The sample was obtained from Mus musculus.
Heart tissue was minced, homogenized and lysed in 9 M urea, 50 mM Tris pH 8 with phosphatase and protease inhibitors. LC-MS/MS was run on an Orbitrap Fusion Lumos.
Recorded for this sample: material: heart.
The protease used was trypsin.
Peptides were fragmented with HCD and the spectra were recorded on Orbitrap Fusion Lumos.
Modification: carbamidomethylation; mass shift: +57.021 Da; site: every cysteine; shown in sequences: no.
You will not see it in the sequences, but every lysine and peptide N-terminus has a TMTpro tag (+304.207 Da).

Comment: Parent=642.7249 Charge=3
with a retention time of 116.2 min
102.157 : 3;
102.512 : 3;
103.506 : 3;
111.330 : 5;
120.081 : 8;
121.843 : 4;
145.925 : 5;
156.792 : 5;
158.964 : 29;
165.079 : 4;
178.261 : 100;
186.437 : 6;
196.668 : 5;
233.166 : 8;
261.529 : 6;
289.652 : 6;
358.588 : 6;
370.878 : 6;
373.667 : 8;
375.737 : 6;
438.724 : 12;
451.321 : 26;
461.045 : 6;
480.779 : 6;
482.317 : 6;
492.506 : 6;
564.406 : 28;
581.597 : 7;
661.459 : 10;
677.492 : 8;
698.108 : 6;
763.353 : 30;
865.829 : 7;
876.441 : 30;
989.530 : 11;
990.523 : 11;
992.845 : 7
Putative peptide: DNNDLLLFILK
P(correct): 99%
Theoretical neutral mass: 1925.1483 Da
Error: +2.4 ppm
Matched intensity: 32%
Protein: DNA replication licensing factor MCM2 (Mcm2, P97310)
Organism: Mus musculus
Stretches of unproven order: D1-D4, L7-F8
Peaks accounted for: 120.081: immonium F, 451.321: y1, 564.406: y2, 677.492: y3, 763.353: b4, 876.441: b5, 989.530: b6